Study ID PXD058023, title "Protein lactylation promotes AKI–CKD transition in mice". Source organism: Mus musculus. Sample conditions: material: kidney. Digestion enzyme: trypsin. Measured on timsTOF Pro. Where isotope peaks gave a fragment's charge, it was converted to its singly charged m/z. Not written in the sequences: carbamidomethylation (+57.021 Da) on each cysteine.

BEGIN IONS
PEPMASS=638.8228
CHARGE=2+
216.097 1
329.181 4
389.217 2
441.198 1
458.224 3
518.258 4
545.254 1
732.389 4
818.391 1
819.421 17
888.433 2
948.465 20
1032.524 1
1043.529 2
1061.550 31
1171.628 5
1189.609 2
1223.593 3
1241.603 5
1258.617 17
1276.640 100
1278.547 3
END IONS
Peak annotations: {"y3 +NQK": 389.217, "y4 +E": 518.258, "y5 +K(+86.04)": 732.389, "y6 +S": 819.421, "y7 +E": 948.465, "y8 +L": 1061.550, "y9 +Q": 1189.609, "b2 +SQ": 216.097, "b3 +L": 329.181, "b4 +E": 458.224, "b5 +S": 545.254, "b7 +K(+86.04)E": 888.433, "y8-H2O": 1043.529, "b4-NH3": 441.198, "prec": 1276.640}
Proposed peptides:
* SQLESK(+86.04)ENQK - fairly high, 90%
Modified residues: hydroxyisobutyrylation on K6
Molecular formula: C52H89N15O22
Monoisotopic mass: 1275.6307 Da
Species: Mus musculus
Observed mass: 1275.631 Da
Residues whose order the peaks leave open: N8-K10